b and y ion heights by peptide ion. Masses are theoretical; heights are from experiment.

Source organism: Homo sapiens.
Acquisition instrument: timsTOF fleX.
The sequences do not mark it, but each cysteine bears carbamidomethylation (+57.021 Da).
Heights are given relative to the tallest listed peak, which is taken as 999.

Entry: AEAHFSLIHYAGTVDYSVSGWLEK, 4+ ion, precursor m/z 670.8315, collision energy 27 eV
806.89:999 b(15) 2+,719.37:489 y(6),905.47:412 y(8),888.42:385 b(16) 2+,749.38:354 b(14) 2+,643.28:312 b(6),699.84:293 b(13) 2+,632.34:281 y(5),649.32:275 b(12) 2+,389.24:254 y(3)
931.94:254 b(17) 2+,818.44:247 y(7),906.43:229 y(16) 2+,620.81:211 b(11) 2+,575.32:199 y(4),556.25:168 b(5),276.16:113 y(2),869.45:110 b(8),1068.54:82 y(9),1183.56:82 y(10)

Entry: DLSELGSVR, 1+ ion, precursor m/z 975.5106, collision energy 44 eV
445.19:999 b(4),747.40:925 y(7),531.32:679 y(5),860.48:567 y(8),801.40:518 b(8)

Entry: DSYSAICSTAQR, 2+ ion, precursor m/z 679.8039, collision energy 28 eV
722.33:999 y(6),637.28:778 b(6),475.26:768 y(4),366.13:586 b(3),303.18:567 y(2),993.48:557 y(9),884.35:538 b(8),906.45:471 y(8),1056.43:461 b(10),1156.54:432 y(10)
835.41:298 y(7),562.29:288 y(5),1184.49:288 b(11)

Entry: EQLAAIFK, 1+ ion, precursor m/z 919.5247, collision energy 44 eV
442.23:999 b(4),626.35:954 b(6),478.30:831 y(4),513.27:696 b(5),371.19:651 b(3),549.34:640 y(5),790.48:595 y(7),407.27:292 y(3),662.42:225 y(6),773.42:213 b(7)

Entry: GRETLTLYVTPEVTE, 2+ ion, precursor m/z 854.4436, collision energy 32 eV
574.27:999 y(5),444.22:628 b(4),658.35:366 b(6),348.18:361 y(3),675.32:314 y(6),1134.62:251 b(10),1033.57:183 b(9),937.45:152 y(8),771.44:136 b(7),557.30:110 b(5)
1264.67:47 y(11)

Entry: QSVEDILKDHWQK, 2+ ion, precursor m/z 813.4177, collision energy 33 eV
1028.53:999 b(9),713.34:987 y(5),559.24:666 b(5),954.52:655 y(7),461.25:620 y(3),598.31:551 y(4),1311.67:207 y(10)

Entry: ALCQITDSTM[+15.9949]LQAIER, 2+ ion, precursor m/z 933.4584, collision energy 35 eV
488.28:999 y(4),304.16:963 y(2),729.43:927 y(6),977.51:626 y(8),1179.57:626 y(10),473.22:578 b(4),802.38:566 b(7),889.41:505 b(8),1064.54:433 y(9),586.30:349 b(5)
1137.49:325 b(10),1280.62:289 y(11)

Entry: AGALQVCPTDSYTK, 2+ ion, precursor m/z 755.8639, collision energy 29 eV
811.38:999 y(7),540.31:645 b(6),971.41:473 y(8),441.25:406 b(5),613.28:392 y(5),700.34:363 b(7),248.16:354 y(2),411.22:330 y(3),498.26:306 y(4),1070.48:239 y(9)
313.19:220 b(4),1263.57:191 b(12),1013.47:167 b(10),1311.62:120 y(11),1198.54:115 y(10)

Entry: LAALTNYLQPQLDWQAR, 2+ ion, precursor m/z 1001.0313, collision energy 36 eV
1141.57:999 y(9),584.34:989 b(6),860.49:829 b(8),1013.52:709 y(8),374.21:639 y(3),470.30:639 b(5),788.40:589 y(6),747.40:529 b(7),369.25:509 b(4),560.29:480 y(4)
1326.74:400 b(12),1254.66:280 y(10),988.55:210 b(9),675.32:200 y(5)

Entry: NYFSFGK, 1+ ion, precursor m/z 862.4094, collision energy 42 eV
438.23:999 y(4),512.21:938 b(4),716.30:622 b(6),425.18:535 b(3),351.20:456 y(3),585.30:438 y(5)